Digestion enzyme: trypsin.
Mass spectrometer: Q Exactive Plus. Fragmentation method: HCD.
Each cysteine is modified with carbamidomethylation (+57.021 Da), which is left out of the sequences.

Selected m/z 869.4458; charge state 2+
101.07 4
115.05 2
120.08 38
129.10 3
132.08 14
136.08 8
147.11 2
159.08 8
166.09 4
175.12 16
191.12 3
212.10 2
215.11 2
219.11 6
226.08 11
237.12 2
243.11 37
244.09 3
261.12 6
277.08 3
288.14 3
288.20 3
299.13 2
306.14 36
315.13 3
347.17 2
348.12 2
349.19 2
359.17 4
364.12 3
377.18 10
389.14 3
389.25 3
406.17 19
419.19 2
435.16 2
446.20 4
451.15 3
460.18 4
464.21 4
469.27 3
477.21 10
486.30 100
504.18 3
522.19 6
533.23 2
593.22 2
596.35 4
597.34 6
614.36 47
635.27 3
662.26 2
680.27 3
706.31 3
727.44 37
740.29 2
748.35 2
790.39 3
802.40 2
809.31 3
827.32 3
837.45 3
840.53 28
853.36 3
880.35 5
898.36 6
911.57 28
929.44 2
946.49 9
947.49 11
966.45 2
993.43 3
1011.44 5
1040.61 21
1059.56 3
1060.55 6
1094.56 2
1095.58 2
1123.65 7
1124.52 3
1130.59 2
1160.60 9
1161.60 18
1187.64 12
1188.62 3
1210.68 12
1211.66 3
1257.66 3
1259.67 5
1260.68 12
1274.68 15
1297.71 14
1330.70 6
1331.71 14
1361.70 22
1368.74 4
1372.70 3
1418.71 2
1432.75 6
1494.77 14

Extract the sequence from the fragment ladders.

With m/z 869.4458 and charge 2+, the precursor has a neutral mass of 1736.877 Da.

With water plus a proton (19.018) as the starting point, the y ladder from the C-terminus reads:
y1 175.12: +156.10 = R
y2 288.20: +113.08 = L/I
y3 389.25: +101.05 = T
y4 486.30: +97.05 = P
y5 614.36: +128.06 = Q
y6 727.44: +113.08 = L/I
y7 840.53: +113.09 = L/I
y8 911.57: +71.04 = A
y9 1040.61: +129.04 = E
y10 1187.64: +147.03 = M(+15.99)
y11 1274.68: +87.04 = S
y12 1361.70: +87.02 = S
y13 1432.75: +71.05 = A
Last y -> MH+ (whole peptide): 305.13 = a gap (residues unknown)

b series (read from the N-terminus; start 1.007, a proton):
b2 159.08: +158.07 = a gap consistent with A + S, or G + T
b3 306.14: +147.06 = F
b4 377.18: +71.04 = A
b5 464.21: +87.03 = S
b 827.32: +363.11 = a gap (residues unknown)
b 898.36: +71.04 = A
b 1011.44: +113.08 = L/I
b 1124.52: +113.08 = L/I

Together the steps give [158.07 Da]FASSM[Oxidation]EALLQPTLR, with each open stretch written as its mass. Each L may be isoleucine.

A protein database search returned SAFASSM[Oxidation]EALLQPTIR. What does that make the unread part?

158.07: SA, 158.069 by calculation
Calculated mass 1736.877 Da; observed 1736.877 Da.

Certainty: 0.99
Labelled peaks: 101.07: immonium Q, 120.08: immonium F, 159.08: b2, 175.12: y1, 191.12: int(AF-28), 219.11: int(AF), 277.08: int(M[Oxidation]E), 288.14: b3-18, 288.20: y2, 306.14: b3, 348.12: int(M[Oxidation]EA), 349.19: a4, 359.17: b4-18, 364.12: int(SM[Oxidation]E), 377.18: b4, 389.25: y3, 435.16: int(SM[Oxidation]EA), 446.20: b5-18, 451.15: int(SSM[Oxidation]E), 464.21: b5, 469.27: y4-17, 486.30: y4, 533.23: b6-18, 596.35: y5-18, 597.34: y5-17, 614.36: y5, 680.27: b7-18, 727.44: y6, 809.31: b8-18, 827.32: b8, 837.45: p-64^2, 840.53: y7, 880.35: b9-18, 898.36: b9, 911.57: y8, 993.43: b10-18, 1011.44: b10, 1040.61: y9, 1123.65: y10-64, 1124.52: b11, 1187.64: y10, 1210.68: y11-64, 1257.66: y11-17, 1274.68: y11, 1297.71: y12-64, 1361.70: y12, 1368.74: y13-64, 1432.75: y13